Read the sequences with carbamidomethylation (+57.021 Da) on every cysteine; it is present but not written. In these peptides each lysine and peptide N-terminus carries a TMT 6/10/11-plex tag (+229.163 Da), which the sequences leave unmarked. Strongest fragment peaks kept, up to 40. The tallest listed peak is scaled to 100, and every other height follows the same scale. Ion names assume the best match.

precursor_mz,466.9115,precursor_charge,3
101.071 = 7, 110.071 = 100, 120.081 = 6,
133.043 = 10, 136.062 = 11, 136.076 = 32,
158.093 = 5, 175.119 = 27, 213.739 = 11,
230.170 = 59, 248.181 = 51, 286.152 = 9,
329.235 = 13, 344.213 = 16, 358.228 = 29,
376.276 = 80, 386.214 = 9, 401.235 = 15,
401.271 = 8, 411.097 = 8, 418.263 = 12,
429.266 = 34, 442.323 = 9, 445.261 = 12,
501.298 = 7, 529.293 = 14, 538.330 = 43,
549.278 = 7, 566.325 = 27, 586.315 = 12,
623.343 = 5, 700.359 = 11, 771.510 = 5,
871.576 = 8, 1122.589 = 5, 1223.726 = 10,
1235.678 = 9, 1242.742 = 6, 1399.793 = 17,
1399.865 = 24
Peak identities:
m/z 376.276: y1 +K
m/z 344.213: b1 +N
m/z 401.235: b2 +G
m/z 529.293: b3 +Q
m/z 586.315: b4 +G
m/z 700.359: b5 +N
m/z 501.298: a3
m/z 101.071: imm. Q
m/z 133.043: imm. C(cam)
m/z 136.076: imm. Y
m/z 230.170: cleaved tag
Proposed sequence: NGQGNCYK
Reliability: very high
Modified residues: only the fixed ones | Chemical formula: C53[13C]8H97N15[15N]2O18S | Error: -0.0 ppm | Backbone bonds with an ion: 6 of 7 | Organism: Homo sapiens

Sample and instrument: Sample source (organism): Homo sapiens. Biopsies lysed in 8 M urea, homogenized, reduced/alkylated, trypsin digested, TMT-11plex labelled and pooled; offline reverse-phase fractionation (discovery cohort); TiO2 phosphopeptide enrichment; Easy nLC 1200 nanoflow LC on Q Exactive HF-X, HCD; MaxQuant search. The sample: material: esophageal biopsy; multiplexed: Barrett's esophagus, paired adjacent normal and non-Barrett's control biopsies. The sample was digested using trypsin. Instrument = Q Exactive HF-X. Where isotope peaks gave a fragment's charge, it was converted to its singly charged m/z.